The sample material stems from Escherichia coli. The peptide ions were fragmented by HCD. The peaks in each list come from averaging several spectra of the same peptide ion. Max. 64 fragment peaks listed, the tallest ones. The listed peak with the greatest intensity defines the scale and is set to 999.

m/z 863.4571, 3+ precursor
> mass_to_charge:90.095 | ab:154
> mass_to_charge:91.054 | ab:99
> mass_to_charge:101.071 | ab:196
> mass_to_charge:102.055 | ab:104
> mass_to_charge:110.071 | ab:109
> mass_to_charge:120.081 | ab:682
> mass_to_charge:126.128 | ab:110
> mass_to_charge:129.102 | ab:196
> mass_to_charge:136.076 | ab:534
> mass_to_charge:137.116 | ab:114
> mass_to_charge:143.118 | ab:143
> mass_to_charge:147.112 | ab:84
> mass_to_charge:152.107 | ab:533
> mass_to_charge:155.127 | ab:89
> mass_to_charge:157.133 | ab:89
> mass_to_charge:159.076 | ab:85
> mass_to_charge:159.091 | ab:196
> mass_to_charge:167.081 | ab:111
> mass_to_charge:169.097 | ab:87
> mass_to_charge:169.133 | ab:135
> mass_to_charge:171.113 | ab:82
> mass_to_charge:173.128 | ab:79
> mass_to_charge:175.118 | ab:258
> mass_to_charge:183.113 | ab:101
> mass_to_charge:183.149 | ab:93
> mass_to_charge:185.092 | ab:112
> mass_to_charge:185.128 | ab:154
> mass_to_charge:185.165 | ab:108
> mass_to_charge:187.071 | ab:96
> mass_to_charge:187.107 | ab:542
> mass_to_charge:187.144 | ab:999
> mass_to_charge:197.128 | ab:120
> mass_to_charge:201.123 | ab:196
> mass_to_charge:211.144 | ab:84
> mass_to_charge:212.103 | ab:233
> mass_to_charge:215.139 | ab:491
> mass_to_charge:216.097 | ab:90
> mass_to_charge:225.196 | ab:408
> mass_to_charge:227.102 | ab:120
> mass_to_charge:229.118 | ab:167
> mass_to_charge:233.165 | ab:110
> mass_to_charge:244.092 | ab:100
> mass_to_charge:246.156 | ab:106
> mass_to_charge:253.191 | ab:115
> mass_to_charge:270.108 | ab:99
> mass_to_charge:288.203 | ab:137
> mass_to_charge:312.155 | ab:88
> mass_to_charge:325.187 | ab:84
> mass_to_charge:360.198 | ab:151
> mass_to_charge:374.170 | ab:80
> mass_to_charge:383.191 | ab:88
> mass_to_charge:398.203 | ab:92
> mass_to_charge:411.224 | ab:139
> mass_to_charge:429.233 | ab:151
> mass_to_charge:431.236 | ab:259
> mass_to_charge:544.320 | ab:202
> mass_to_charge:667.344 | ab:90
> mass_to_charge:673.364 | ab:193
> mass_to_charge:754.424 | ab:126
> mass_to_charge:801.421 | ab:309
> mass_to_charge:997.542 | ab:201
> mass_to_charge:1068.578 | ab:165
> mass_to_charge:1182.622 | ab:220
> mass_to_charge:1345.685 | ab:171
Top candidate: TIVDVLDATTTLYNAK[Crotonyl]QELANAR (very high, 99%)
Modified residues: crotonylation on K16; Formula: C113H186N30O39; Protein's organism: Escherichia coli; Stretches of unproven order: T1-I2, V3-D4, V5-L12
Fragment assignments:
187.144	a2
136.076	immonium Y
215.139	b2
801.421	y7
431.236	y4
175.118	y1
1182.622	y10
544.320	y5
997.542	y8
101.071	immonium Q
673.364	y6
1345.685	y11
1068.578	y9
429.233	b4
360.198	y3
411.224	b4-H2O
197.128	b2-H2O
246.156	y2
102.055	immonium E